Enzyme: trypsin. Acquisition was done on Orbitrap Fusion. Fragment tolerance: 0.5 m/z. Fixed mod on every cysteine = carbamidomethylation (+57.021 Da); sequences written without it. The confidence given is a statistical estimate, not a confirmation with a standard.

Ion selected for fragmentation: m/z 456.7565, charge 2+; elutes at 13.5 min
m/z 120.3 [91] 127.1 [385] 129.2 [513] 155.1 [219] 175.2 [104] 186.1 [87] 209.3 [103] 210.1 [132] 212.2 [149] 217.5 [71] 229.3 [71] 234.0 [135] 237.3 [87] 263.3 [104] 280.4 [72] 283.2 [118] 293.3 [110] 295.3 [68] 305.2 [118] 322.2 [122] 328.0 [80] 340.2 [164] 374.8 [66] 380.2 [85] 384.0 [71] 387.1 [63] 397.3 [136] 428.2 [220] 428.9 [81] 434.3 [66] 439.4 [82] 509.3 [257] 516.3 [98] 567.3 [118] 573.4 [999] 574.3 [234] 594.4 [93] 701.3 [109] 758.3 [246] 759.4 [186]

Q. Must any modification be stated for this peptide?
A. No modification to report.

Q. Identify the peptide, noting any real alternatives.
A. GPGKGPRPF, 98%

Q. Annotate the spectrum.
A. 120.3 (F immonium), 127.1 (a2), 155.1 (b2), 212.2 (b3), 263.3 (y2), 322.2 (b4-H2O), 340.2 (b4), 380.2 (b5-NH3 or y7++), 397.3 (b5), 516.3 (y4), 573.4 (y5), 574.3 (y5 M+1), 701.3 (y6), 758.3 (y7)

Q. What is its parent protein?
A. Histidine-rich glycoprotein (HRG, P04196), residues 442 to 450.

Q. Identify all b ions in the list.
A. b2, b3, b4 and b5.